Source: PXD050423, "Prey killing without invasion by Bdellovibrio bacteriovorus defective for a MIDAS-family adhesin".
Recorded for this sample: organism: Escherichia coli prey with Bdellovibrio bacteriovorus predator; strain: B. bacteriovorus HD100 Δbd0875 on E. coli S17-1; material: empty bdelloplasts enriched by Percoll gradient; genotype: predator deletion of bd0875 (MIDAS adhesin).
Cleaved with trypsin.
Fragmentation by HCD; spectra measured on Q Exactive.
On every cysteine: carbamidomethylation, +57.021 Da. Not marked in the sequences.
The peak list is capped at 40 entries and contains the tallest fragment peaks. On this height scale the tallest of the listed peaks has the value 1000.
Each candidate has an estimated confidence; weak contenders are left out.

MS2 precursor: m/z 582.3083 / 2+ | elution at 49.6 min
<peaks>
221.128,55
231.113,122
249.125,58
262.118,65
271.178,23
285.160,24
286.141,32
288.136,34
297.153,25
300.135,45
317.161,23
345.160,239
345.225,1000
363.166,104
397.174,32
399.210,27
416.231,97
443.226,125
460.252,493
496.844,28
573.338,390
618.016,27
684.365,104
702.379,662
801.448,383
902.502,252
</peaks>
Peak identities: [(345.23, "y3"), (460.25, "y4"), (573.34, "y5"), (702.38, "y6"), (801.45, "y7"), (902.50, "y8"), (262.12, "b3"), (363.17, "b4"), (271.18, "y2-NH3"), (443.23, "y4-NH3"), (684.37, "y6-H2O"), (345.16, "b4-H2O"), (221.13, "internal FT-CO"), (231.11, "internal FT-H2O"), (249.13, "internal FT"), (286.14, "internal LN[Deamidated]G")]
Rank 1: GGFTVELN[Deamidated]GIR
Estimated probability: 99%
Modifications: deamidation on N8
Molecular formula: C51H82N14O17
Monoisotopic mass: 1162.5982 Da
Error: +3.3 ppm
Explained intensity: 92%
Bond coverage: 6 of 10
Stretches of unproven order: G1-F3, G9-R11